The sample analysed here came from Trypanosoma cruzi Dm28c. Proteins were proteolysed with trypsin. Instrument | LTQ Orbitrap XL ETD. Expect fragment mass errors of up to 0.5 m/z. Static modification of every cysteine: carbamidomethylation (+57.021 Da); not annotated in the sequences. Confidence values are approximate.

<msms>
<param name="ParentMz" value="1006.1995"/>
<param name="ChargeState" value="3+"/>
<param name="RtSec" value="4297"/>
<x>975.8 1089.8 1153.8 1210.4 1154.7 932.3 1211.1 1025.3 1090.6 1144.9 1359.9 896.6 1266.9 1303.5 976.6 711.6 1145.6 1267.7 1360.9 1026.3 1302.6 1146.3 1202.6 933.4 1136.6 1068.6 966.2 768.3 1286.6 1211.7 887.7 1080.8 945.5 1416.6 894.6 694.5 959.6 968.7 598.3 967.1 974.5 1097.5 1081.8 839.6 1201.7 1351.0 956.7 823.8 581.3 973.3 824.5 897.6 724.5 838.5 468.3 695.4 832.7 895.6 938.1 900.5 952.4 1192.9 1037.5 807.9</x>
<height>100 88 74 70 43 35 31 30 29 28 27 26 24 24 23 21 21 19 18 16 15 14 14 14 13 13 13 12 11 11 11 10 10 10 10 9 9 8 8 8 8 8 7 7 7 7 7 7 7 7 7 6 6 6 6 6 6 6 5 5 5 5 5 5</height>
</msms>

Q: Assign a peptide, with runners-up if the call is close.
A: ANIDALLQEVSAEQLNQTALGLAHNLNR
Match probability: 99%

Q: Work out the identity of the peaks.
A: {"y18++": 975.8, "y20++": 1089.8, "y21++": 1153.8, "y22++": 1210.4, "y17++": 932.3, "y19++": 1025.3, "y25++": 1359.9, "y16++": 896.6, "y23++": 1266.9, "y13++ or b7": 711.6, "y24++": 1302.6, "b11-H2O": 1136.6, "y14++": 768.3, "y16-H2O++": 887.7, "y20-H2O++": 1080.8, "y26++": 1416.6, "y8": 894.6, "b6": 598.3, "b8": 839.6, "b6-NH3": 581.3, "y6": 724.5, "b5-NH3": 468.3, "y8 iso1": 895.6}

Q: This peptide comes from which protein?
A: Nucleolar protein (TCDM_03142, V5BK67), residues 103 to 130.